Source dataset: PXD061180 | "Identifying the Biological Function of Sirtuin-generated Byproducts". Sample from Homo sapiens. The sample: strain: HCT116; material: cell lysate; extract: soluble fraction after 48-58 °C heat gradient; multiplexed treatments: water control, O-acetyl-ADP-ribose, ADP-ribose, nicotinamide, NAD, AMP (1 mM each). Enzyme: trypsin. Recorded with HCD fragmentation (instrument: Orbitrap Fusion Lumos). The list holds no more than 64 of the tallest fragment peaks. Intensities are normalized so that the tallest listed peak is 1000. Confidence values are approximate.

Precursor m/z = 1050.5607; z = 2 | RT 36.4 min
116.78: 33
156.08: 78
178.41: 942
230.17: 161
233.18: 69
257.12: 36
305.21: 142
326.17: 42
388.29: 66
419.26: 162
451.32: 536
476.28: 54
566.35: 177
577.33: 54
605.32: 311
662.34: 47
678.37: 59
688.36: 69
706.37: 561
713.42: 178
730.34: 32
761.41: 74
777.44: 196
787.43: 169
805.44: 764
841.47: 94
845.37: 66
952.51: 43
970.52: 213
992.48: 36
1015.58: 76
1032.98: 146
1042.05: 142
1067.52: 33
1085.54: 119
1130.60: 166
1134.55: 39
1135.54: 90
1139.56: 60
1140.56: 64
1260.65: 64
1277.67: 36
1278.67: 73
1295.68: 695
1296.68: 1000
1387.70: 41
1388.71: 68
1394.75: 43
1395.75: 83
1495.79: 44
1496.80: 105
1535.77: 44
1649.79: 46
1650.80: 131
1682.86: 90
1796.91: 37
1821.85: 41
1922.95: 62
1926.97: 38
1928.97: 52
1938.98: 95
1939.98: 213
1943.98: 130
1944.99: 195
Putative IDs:
1) [TMTpro]-NGETVPIDEQFDK[TMTpro] [firm]
PTMs: a TMTpro tag on the N-terminus and a TMTpro tag on K13; Calculated monoisotopic mass: 2099.1032 Da; Explained intensity: 65%; Bond coverage: 11 of 12; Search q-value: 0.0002; Protein match: Kinesin-1 heavy chain (KIF5B, P33176)
Assignments:
116.78: 33 = unassigned
156.08: 78 = unassigned
178.41: 942 = unassigned
230.17: 161 = unassigned
233.18: 69 = unassigned
257.12: 36 = unassigned
305.21: 142 = whole tag
326.17: 42 = int. PID
388.29: 66 = unassigned
419.26: 162 = b1
451.32: 536 = y1
476.28: 54 = b2
566.35: 177 = y2
577.33: 54 = a3
605.32: 311 = b3
662.34: 47 = unassigned
678.37: 59 = a4
688.36: 69 = b4-H2O
706.37: 561 = b4
713.42: 178 = y3
730.34: 32 = int. PIDEQF
761.41: 74 = unassigned
777.44: 196 = a5
787.43: 169 = b5-H2O
805.44: 764 = b5
841.47: 94 = y4
845.37: 66 = unassigned
952.51: 43 = y5-H2O
970.52: 213 = y5
992.48: 36 = unassigned
1015.58: 76 = b7
1032.98: 146 = unassigned
1042.05: 142 = prec-NH3++
1067.52: 33 = y6-H2O
1085.54: 119 = y6
1130.60: 166 = b8
1134.55: 39 = unassigned
1135.54: 90 = unassigned
1139.56: 60 = unassigned
1140.56: 64 = unassigned
1260.65: 64 = unassigned
1277.67: 36 = y8-H2O
1278.67: 73 = unassigned
1295.68: 695 = y8
1296.68: 1000 = y8 iso1
1387.70: 41 = b10
1388.71: 68 = b10 iso1
1394.75: 43 = y9
1395.75: 83 = unassigned
1495.79: 44 = y10
1496.80: 105 = unassigned
1535.77: 44 = unassigned
1649.79: 46 = b12
1650.80: 131 = unassigned
1682.86: 90 = unassigned
1796.91: 37 = unassigned
1821.85: 41 = unassigned
1922.95: 62 = unassigned
1926.97: 38 = unassigned
1928.97: 52 = unassigned
1938.98: 95 = unassigned
1939.98: 213 = unassigned
1943.98: 130 = unassigned
1944.99: 195 = unassigned